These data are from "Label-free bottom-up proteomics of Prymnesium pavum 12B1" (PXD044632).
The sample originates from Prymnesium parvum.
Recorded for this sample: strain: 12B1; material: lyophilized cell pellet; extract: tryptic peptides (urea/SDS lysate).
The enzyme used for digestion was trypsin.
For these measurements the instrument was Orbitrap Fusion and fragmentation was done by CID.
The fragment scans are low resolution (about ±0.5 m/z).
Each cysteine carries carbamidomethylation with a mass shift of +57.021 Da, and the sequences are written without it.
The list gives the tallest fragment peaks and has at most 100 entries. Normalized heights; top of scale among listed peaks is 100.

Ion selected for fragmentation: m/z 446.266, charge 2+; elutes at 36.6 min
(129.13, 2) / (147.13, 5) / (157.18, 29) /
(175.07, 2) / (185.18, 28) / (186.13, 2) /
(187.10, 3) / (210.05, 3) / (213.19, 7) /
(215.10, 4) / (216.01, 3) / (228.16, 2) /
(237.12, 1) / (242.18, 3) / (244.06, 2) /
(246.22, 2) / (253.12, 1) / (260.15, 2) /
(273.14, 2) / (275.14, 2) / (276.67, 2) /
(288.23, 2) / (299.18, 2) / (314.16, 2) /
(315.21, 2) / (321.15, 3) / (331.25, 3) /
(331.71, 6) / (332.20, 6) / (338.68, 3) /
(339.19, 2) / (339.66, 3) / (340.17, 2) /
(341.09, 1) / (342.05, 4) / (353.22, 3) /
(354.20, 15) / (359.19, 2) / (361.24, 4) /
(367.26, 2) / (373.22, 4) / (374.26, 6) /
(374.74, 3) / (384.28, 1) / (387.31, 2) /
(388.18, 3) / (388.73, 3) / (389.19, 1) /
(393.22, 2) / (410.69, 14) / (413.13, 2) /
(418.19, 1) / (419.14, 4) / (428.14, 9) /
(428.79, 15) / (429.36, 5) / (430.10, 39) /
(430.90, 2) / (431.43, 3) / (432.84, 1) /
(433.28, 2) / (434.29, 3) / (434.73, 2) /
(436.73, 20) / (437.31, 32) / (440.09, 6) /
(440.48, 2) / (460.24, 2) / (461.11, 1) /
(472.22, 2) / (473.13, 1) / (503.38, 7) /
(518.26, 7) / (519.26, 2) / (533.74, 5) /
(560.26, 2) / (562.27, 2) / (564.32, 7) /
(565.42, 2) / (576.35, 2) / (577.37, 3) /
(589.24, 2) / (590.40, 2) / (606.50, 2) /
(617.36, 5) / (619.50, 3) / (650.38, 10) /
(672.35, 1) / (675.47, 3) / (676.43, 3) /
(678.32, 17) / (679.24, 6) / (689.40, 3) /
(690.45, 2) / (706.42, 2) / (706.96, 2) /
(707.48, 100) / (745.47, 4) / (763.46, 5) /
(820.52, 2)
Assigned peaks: y1-H2O 129.13; y1 147.13; a2 157.18; b2 185.18; b3 242.18; y2 275.14; y6²⁺ 354.20; a4 361.24; y3 374.26; y7²⁺ 410.69; parent-H2O²⁺ 437.31; y4 503.38; b5 518.26; b5 M+1 519.26; b6 617.36; y5 650.38; y6-H2O 689.40; y6-H2O M+1 690.45; y6 707.48; b7 745.47; y7 820.52
Suggested sequence: ALGFEVKK [99%]
Modified residues: none
Formula: C42H70N10O11
Backbone bonds with an ion: 7 of 7
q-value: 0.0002
Source protein: EF-hand domain-containing protein (AB1Y20_020399, A0AB34JUZ8)
Position in protein: 81-88
Taxon: Prymnesium parvum
Neutral mass: 890.517 Da